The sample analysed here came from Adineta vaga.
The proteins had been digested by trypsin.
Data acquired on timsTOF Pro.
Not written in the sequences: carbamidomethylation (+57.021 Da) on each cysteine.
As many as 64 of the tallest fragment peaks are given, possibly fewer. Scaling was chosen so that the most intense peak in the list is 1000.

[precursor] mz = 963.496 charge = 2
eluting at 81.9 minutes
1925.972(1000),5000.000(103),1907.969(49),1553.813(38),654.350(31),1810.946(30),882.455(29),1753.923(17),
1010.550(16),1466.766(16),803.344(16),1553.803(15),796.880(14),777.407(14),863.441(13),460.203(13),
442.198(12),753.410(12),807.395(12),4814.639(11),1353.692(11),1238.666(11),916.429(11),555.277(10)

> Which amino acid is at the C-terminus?
K = lysine.

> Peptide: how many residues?
18 residues.

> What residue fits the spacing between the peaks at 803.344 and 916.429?
A gap of 113.085 fits leucine or isoleucine (L/I), residue mass 113.084.

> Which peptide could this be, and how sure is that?
DGSISLDDLKEVYSSLGK 99%

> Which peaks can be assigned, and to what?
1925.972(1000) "p",5000.000(103) "?",1907.969(49) "?",1553.813(38) "?",654.350(31) "y6",1810.946(30) "y17",882.455(29) "y8",1753.923(17) "y16",
1010.550(16) "y9",1466.766(16) "y13",803.344(16) "b8",1553.803(15) "y14",796.880(14) "b15-17^2",777.407(14) "y14^2",863.441(13) "?",460.203(13) "b5",
442.198(12) "b5-18",753.410(12) "y7",807.395(12) "?",4814.639(11) "?",1353.692(11) "y12",1238.666(11) "y11",916.429(11) "b9",555.277(10) "b6-18"